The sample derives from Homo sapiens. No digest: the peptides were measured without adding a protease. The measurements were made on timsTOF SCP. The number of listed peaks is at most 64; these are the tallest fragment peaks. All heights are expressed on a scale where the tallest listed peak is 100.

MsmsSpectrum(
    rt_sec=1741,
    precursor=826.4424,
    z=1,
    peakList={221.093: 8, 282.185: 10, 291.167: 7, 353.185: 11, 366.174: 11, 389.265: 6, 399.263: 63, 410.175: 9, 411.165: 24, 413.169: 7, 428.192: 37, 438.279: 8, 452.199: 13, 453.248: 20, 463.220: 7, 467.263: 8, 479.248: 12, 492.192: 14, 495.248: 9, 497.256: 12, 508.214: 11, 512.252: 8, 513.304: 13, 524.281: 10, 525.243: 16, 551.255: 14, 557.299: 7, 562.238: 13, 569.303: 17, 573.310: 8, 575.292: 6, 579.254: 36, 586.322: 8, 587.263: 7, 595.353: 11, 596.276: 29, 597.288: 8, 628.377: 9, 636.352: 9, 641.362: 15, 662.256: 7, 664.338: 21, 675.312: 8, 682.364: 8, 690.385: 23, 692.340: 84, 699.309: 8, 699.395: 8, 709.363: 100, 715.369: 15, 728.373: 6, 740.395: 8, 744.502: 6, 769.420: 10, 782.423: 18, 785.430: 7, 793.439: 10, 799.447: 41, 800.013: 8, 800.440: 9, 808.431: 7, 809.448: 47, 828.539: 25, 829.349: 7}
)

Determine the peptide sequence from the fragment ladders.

Precursor m/z 826.4424 at 1+ works out to 825.435 Da neutral mass.

y series, C-terminal end first, starting from the mass of water plus a proton (19.018):
y(n) 399.263: +380.245 = a gap of unknown composition
y(n) 513.304: +114.041 = N
y(n) 641.362: +128.058 = a gap that fits Q, or A + G (order open)
y(n) 769.420: +128.058 = Q
Remainder from the last y ion to MH+: 57.02 = G

b ions: N-terminus first, starting mass one proton (1.007):
b(n) 428.192: +427.185 = a gap of unknown composition
b(n) 525.243: +97.051 = P
b(n) 596.276: +71.033 = A
b(n) 709.363: +113.087 = L/I
MH+ less water exceeds the last b ion by 99.07, corresponding to V

What the steps support is GQ<gap 128.058>NPALV; they leave the rest open. Any L could be I.

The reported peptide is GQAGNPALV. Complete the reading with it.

- AG: calculated 128.059, observed 128.058
The whole peptide comes to 825.434 Da, against 825.435 measured.

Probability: 99%
Marked peaks: 399.263 (y4) | 513.304 (y5) | 641.362 (y7) | 769.420 (y8) | 428.192 (b5) | 525.243 (b6) | 596.276 (b7) | 709.363 (b8) | 410.175 (b5-18) | 411.165 (b5-17) | 508.214 (b6-17) | 579.254 (b7-17) | 692.340 (b8-17) | 808.431 (p-18) | 282.185 (internal PAL) | 597.288 (b7 13C)